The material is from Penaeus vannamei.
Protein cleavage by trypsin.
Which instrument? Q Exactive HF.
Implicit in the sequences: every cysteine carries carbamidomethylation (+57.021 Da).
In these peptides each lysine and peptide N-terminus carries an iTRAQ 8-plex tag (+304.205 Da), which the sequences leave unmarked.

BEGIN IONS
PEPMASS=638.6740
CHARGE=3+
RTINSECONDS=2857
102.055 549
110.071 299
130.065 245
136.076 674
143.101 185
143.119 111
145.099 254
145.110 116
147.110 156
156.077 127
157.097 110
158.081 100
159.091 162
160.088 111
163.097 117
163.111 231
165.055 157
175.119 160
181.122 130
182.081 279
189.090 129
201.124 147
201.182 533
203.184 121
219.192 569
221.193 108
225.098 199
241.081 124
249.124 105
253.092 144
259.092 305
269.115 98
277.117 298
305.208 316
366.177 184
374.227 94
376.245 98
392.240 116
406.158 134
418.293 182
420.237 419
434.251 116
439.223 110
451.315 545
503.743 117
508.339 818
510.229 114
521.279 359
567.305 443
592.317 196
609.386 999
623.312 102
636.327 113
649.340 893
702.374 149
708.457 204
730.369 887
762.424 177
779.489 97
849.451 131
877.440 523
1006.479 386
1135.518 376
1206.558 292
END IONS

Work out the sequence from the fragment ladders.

The precursor, m/z 638.6740 with charge state 3+, has neutral mass 1913.000 Da.

In the y series, reading runs from the C-terminus and begins at water plus a proton (19.018):
y1 451.315: +432.297 = K(+304.21)
y2 508.339: +57.024 = G
y3 609.386: +101.047 = T
y4 708.457: +99.071 = V
y5 779.489: +71.032 = A
How far from the last y ion to MH+? 1134.52 = residues left unassigned

Here is the b series, read from the N-terminus and starting from a proton (1.007):
b1 420.237: +419.230 = D with the terminal +304.21
b2 567.305: +147.068 = F
b3 730.369: +163.064 = Y
b4 877.440: +147.071 = F
b5 1006.479: +129.039 = E
b6 1135.518: +129.039 = E
b7 1206.558: +71.040 = A

The match is the peptide DFYFEEAVTGK. Its calculated mass is 1913.003 Da.

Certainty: very high
Peaks accounted for:
| m/z | ion |
|---|---|
| 102.055 | imm. E |
| 136.076 | imm. Y |
| 201.124 | internal-VT |
| 241.081 | internal-EE-H2O |
| 249.124 | internal-FE-CO |
| 259.092 | internal-EE |
| 277.117 | internal-FE |
| 392.240 | a1 |
| 406.158 | internal-FEE |
| 420.237 | b1 |
| 451.315 | y1 |
| 508.339 | y2 |
| 567.305 | b2 |
| 609.386 | y3 |
| 702.374 | a3 |
| 708.457 | y4 |
| 730.369 | b3 |
| 779.489 | y5 |
| 877.440 | b4 |
| 1006.479 | b5 |
| 1135.518 | b6 |
| 1206.558 | b7 |